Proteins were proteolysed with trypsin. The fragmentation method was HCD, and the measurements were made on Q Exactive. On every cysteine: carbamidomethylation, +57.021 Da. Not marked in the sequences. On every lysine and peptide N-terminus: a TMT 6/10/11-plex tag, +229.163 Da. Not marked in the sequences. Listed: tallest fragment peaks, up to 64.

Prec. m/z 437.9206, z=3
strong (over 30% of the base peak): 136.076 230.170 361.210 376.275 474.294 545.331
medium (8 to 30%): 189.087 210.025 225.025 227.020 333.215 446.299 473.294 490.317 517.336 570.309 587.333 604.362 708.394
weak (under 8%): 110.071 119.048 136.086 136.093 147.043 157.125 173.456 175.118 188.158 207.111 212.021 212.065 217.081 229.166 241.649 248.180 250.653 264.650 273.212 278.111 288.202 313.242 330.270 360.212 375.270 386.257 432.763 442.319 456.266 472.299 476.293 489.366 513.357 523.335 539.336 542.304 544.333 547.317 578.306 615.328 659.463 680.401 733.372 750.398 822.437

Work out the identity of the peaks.
376.275 [y1], 490.317 [y2], 604.362 [y3], 361.210 [b1], 474.294 [b2], 545.331 [b3], 708.394 [b4], 822.437 [b5], 473.294 [y2-NH3], 587.333 [y3-NH3], 750.398 [y4-NH3], 333.215 [a1], 446.299 [a2], 517.336 [a3], 680.401 [a4], 278.111 [int. YN], 136.076 [immonium Y], 230.170 [tag ion]

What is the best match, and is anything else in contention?
* MLAYNNK, probability 99%